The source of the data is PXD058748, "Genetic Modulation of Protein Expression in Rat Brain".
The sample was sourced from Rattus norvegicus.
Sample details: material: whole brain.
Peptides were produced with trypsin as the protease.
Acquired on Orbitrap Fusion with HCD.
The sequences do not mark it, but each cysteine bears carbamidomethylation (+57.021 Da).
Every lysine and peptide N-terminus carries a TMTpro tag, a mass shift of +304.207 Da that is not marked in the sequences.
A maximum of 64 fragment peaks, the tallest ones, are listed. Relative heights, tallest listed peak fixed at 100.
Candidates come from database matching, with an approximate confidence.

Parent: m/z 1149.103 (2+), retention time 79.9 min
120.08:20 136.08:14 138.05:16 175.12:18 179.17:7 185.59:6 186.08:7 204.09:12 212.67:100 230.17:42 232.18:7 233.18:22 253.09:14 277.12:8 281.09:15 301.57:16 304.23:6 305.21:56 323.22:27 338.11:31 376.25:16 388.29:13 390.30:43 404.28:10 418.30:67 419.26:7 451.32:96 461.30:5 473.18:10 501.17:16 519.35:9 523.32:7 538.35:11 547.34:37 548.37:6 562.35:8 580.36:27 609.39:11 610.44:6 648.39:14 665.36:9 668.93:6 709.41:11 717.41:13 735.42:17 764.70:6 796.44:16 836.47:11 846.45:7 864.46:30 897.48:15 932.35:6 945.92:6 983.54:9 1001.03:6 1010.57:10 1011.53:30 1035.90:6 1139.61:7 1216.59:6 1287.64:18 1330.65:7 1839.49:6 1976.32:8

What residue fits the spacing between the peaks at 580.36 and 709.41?
Gap 129.05: glutamate (E), residue mass 129.04.

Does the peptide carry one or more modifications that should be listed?
The answer is no.

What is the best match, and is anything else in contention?
LETSEFFELTSEEK (near certain, 99%)

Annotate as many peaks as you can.
451.32 (y1), 580.36 (y2), 709.41 (y3), 796.44 (y4), 897.48 (y5), 1010.57 (y6), 1139.61 (y7), 418.30 (b1), 547.34 (b2), 648.39 (b3), 735.42 (b4), 864.46 (b5), 1011.53 (b6), 1287.64 (b8), 562.35 (y2-H2O), 717.41 (b4-H2O), 846.45 (b5-H2O), 390.30 (a1), 519.35 (a2), 836.47 (a5), 983.54 (a6), 277.12 (int(EF)), 120.08 (immonium F), 305.21 (cleaved tag)

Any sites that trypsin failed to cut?
None were missed.

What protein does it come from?
Tyrosine-protein kinase BAZ1B (Baz1b, A6J0E2), residues 730 to 743.

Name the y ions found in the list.
y1, y2, y3, y4, y5, y6 and y7.